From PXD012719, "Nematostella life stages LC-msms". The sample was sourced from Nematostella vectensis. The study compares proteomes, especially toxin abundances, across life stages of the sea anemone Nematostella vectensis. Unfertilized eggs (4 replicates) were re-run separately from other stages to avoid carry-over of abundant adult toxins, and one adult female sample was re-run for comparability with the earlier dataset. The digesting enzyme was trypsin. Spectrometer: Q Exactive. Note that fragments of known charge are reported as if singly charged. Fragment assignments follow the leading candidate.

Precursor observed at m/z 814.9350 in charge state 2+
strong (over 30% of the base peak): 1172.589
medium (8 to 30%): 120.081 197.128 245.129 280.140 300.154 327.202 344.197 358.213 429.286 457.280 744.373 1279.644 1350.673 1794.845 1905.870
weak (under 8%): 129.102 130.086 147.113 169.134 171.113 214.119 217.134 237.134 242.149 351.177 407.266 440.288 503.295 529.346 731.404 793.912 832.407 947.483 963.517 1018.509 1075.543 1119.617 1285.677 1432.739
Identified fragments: {"y4": 503.295, "y6 +LD": 731.404, "y8 +TD": 947.483, "y9 +A": 1018.509, "y10 +G": 1075.543, "y11 +P": 1172.589, "y12 +L": 1285.677, "y13 +F": 1432.739, "b2 +VP": 197.128, "b3 +F": 344.197, "b4 +L": 457.280, "y2-NH3": 245.129, "y3-NH3": 358.213, "a2": 169.134, "a4": 429.286, "QL internal": 242.149, "imm F": 120.081}
Candidates, best first:
* VPFLPGATDLDQLSR - 99%
Modifications: none; Molecular formula: C73H117N19O23; Monoisotopic mass: 1627.8570 Da; Explained intensity: 63%; Cleavages seen: 8 of 14; Protein match: Cyclin-dependent kinase 7 (NEMVEDRAFT_v1g130552, A7ST16); Residues: 209-223; Species: Nematostella vectensis; Observed mass: 1627.855 Da; Residues whose order the peaks leave open: V1-P2, T8-D9, L10-D11, Q12-R15